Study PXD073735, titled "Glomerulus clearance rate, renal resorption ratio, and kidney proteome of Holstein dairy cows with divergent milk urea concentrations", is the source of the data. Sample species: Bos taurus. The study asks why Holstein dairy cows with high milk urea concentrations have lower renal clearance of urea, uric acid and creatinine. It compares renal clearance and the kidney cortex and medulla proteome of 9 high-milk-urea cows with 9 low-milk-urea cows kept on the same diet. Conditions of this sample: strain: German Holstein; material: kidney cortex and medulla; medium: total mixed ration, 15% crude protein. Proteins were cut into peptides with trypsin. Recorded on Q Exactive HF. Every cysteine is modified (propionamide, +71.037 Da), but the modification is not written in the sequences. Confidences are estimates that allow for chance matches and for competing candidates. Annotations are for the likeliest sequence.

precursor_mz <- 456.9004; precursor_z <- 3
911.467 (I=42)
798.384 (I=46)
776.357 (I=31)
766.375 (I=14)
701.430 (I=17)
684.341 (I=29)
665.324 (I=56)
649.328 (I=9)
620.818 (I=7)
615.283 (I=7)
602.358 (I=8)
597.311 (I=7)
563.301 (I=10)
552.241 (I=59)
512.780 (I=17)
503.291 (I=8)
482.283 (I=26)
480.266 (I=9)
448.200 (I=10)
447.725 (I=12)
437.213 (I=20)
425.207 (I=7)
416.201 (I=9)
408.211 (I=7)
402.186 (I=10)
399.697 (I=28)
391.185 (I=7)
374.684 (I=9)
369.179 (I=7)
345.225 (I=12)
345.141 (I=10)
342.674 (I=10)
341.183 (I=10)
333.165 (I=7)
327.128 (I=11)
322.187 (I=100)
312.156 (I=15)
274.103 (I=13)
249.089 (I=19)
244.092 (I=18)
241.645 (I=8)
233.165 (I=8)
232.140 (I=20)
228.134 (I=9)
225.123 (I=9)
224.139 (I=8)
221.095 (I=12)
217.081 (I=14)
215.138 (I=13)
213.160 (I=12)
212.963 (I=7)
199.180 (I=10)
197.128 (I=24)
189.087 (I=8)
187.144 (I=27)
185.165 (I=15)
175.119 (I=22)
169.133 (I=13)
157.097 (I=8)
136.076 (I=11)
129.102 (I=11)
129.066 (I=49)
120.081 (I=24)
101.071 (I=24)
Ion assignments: 175.119: y1; 232.140: y2; 345.225: y3; 482.283: y4; 241.645: y4++; 597.311: y5; 684.341: y6; 342.674: y6++; 798.384: y7; 399.697: y7++; 911.467: y8; 512.780: y9++; 563.301: y10++; 620.818: y11++; 649.328: y12++; 129.066: b2; 244.092: b3; 345.141: b4; 391.185: y7-NH3++; 447.725: y8-NH3++; 327.128: b4-H2O; 101.071: a2; 274.103: int. GDT
Leading candidate: AGDTILNSDHIGR (confidence 99%)
Error: +0.0 ppm; Share of listed intensity explained: 39%; Backbone bonds with an ion: 12 of 12; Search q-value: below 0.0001; Protein match: Large ribosomal subunit protein uL2m (MRPL2, Q2TA12); Position in protein: 160-172; Observed mass: 1367.679 Da